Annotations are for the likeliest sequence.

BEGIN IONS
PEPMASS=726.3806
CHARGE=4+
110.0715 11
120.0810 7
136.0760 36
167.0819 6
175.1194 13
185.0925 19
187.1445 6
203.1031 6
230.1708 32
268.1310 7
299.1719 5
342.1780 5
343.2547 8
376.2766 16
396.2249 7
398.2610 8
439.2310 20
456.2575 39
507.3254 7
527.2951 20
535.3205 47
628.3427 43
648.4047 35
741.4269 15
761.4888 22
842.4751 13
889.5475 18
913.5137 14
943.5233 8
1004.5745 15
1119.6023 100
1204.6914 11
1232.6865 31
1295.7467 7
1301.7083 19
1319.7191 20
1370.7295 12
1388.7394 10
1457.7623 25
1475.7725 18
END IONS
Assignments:
y1	175.1194
y4	456.2575
y5	527.2951
y6	628.3427
y7	741.4269
y8	842.4751
y9	943.5233
b2	398.2610
b3	535.3205
b4	648.4047
b5	761.4888
b6	889.5475
b7	1004.5745
b8	1119.6023
b9	1232.6865
b10	1319.7191
y3-NH3	342.1780
y4-NH3	439.2310
b10-H2O	1301.7083
b11-H2O	1388.7394
b12-H2O	1475.7725
a3	507.3254
a9	1204.6914
internal PS-H2O	167.0819
internal PS	185.0925
internal TT	203.1031
immonium H	110.0715
immonium Y	136.0760
tag ion	230.1708
Top candidate: [+229.1629]-PAHLLQDDISSSYTTTTTITAPPSR
Certainty: confident
Lower-ranked matches: none in contention
Formula: C123[13C]4H205N32[15N]O44; Calculated mass: 2901.4923 Da; Cleavages seen: 16 of 24; From protein: Stearoyl-CoA desaturase (SCD, O00767); Species: Homo sapiens; Residues the ladder does not order: P1-A2, S11-T16, P22-S24

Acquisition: The sample analysed here came from Homo sapiens. The sample: strain: iPSC line with NKX2-1 GFP and SFTPC tdTomato reporters; material: iPSC-derived alveolar epithelial type 2 cells; genotype: doxycycline-inducible KRAS G12D in AAVS1; extract: whole proteome; tmt mix: doxycycline vs vehicle. Proteolytic enzyme: trypsin. Recorded on Q Exactive HF-X. The peak lists were processed by MaxQuant, which moves fragments of known charge to their 1+ m/z.